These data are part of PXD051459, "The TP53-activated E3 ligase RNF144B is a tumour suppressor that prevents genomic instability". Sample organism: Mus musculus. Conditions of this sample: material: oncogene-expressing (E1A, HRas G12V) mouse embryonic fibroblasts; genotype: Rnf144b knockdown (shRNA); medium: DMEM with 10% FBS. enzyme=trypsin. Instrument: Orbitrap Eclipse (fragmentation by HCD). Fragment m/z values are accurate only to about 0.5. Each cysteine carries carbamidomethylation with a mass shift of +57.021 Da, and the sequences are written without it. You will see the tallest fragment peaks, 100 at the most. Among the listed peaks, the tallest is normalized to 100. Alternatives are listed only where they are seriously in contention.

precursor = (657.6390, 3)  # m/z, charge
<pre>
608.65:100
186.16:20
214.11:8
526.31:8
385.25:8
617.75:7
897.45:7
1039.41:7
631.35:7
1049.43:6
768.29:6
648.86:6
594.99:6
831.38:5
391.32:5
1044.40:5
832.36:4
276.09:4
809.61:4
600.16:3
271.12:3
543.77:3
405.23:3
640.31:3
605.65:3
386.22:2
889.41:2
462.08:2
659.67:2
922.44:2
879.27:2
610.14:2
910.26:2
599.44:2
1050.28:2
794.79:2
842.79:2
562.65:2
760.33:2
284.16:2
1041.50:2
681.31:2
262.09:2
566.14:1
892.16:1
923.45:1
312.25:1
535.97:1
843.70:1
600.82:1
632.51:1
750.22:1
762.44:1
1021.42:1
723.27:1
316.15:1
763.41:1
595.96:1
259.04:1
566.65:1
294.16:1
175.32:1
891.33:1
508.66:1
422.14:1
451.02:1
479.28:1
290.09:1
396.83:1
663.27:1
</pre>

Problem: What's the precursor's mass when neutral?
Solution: 1969.895 Da, obtained as 3 × (m/z − 1.00728).

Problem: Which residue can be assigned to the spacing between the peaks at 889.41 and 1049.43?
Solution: The two peaks differ by 160.02; this matches cysteine (C) with carbamidomethylation, residue mass 160.03.

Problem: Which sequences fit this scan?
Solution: RGTPNPWLCEEPEETR, 0.99

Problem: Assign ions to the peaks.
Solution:
| m/z | ion |
|---|---|
| 186.16 | a2 |
| 214.11 | b2 |
| 526.31 | b5 |
| 631.35 | y5 |
| 1049.43 | y8 |
| 276.09 | y2 |
| 405.23 | y3 |
| 889.41 | y7 |
| 922.44 | b8 |
| 1050.28 | y8 isotope |
| 923.45 | b8 isotope |
| 632.51 | y5 isotope |

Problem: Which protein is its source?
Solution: Syntaxin-8 (Stx8, O88983), residues 118 to 133.

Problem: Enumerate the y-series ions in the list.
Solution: y2, y3, y5, y7 and y8.

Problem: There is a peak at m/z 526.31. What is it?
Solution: Assignment for m/z 526.31: b5, i.e. the first 5 residues (RGTPN), charge 1+.